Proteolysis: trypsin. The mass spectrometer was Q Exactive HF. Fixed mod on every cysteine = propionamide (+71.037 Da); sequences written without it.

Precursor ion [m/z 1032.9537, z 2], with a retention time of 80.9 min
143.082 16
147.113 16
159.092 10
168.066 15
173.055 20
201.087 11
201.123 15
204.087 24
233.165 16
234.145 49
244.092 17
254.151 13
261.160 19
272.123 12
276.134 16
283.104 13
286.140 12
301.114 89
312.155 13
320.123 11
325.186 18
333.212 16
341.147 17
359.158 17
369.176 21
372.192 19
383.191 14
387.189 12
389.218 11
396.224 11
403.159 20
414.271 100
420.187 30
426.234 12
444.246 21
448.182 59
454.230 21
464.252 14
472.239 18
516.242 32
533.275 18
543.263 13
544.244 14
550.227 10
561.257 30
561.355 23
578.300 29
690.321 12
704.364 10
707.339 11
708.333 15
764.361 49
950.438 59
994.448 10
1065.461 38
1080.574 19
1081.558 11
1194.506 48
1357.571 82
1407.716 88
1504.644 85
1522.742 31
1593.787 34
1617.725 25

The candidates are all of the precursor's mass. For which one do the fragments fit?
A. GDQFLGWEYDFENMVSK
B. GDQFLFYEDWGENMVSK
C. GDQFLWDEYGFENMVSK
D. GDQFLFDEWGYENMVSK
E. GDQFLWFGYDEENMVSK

GDQFLFYEDWGENMVSK, listed as B. b and y ions matched in the spectrum: 12 for A, 17 for B, 12 for C, 14 for D and 12 for E.

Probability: 99%
Fragment assignments: b3 at 301.114 | y12 at 1504.644 | y11 at 1357.571 | y8 at 950.438 | b4 at 448.182 | y7 at 764.361 | y2 at 234.145 | y10 at 1194.506 | y9 at 1065.461 | a4 at 420.187 | y5 at 578.300 | y13 at 1617.725 | b2 at 173.055 | FL internal at 261.160 | DQ internal at 244.092 | y1 at 147.113 | FL-CO internal at 233.165 | QF internal at 276.134 | y3 at 333.212 | b6 at 708.333 | b5-NH3 at 544.244 | y4 at 464.252 | b3-H2O at 283.104 | b6-H2O at 690.321 | QFL internal at 389.218 | y6 at 707.339 | immonium W at 159.092
Probably mixed in: AAESLADPTEYENLFPGLK (2+, m/z 1033.01): b2 at 143.082 | b3 at 272.123 | b4 at 359.158 | y4 at 414.271 | b5 at 472.239 | y9 at 1080.574 | y12 at 1407.716 | y13 at 1522.742 | y14 at 1593.787